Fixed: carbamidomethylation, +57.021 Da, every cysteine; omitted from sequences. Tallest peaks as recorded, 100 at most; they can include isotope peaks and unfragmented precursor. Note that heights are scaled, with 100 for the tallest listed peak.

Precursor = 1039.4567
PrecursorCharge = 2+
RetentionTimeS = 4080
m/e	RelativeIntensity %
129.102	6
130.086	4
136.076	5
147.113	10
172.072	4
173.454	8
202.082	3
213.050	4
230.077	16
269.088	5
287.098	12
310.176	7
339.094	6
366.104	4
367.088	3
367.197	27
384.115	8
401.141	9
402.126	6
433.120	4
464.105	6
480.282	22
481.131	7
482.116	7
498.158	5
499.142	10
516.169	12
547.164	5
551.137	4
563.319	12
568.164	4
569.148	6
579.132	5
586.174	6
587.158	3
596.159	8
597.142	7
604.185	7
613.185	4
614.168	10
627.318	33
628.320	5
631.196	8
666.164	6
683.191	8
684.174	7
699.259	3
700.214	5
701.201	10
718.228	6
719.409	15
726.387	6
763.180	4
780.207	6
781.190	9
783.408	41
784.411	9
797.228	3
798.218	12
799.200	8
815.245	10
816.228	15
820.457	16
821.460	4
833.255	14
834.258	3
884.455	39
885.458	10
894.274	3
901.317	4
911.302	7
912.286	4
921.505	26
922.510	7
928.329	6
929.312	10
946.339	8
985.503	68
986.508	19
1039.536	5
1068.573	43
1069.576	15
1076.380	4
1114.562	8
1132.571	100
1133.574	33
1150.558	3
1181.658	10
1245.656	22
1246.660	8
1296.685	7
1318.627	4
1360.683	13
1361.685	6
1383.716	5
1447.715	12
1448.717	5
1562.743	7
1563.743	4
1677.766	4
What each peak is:
147.113: y1 +K
310.176: y2 +Y
367.197: y3 +G
480.282: y4 +L
627.318: y5 +M[Oxidation]
726.387: y6 +V
783.408: y7 +G
884.455: y8 +T
985.503: y9 +T
1132.571: y10 +F
1245.656: y11 +I
1360.683: y12 +D
1447.715: y13 +S
1562.743: y14 +D
1677.766: y15 +D
230.077: b2 +DN
287.098: b3 +G
401.141: b4 +N
516.169: b5 +D
631.196: b6 +D
718.228: b7 +S
833.255: b8 +D
946.339: b9 +I
129.102: y1-18
130.086: y1-17
563.319: y5-64
719.409: y7-64
820.457: y8-64
921.505: y9-64
1068.573: y10-64
1114.562: y10-18
1181.658: y11-64
1296.685: y12-64
1383.716: y13-64
213.050: b2-17
269.088: b3-18
384.115: b4-17
498.158: b5-18
499.142: b5-17
613.185: b6-18
614.168: b6-17
700.214: b7-18
701.201: b7-17
815.245: b8-18
816.228: b8-17
928.329: b9-18
929.312: b9-17
1076.380: b10-17
202.082: a2
172.072: int NG
402.126: int GNDD
433.120: int DDSD
136.076: immonium Y
628.320: y5 isotope
784.411: y7 isotope
821.460: y8-64 isotope
834.258: b8 isotope
885.458: y8 isotope
922.510: y9-64 isotope
986.508: y9 isotope
1069.576: y10-64 isotope
1133.574: y10 isotope
1246.660: y11 isotope
1361.685: y12 isotope
1448.717: y13 isotope
1563.743: y14 isotope
Suggested sequence: DNGNDDSDIFTTGVM[Oxidation]LGYK
Match confidence: 0.99
Other contenders: none
Modified residues: oxidation on M15
Molecular formula: C87H132N22O35S
Theoretical neutral mass: 2076.8946 Da
Mass error: +2.0 ppm
Matched intensity: 82%
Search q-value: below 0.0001
Protein match: Outer membrane porin (SMUL_0636, A0AA86AJX8)
Order taken from the database: D1-N2

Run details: Organisms in this study: Sulfurospirillum multivorans and Sulfurospirillum cavolei NBRC 109482. The sample: material: cells; extract: crude extract, short SDS gel cleanup. The peptides result from digestion with trypsin. Acquisition: HCD on Orbitrap Fusion.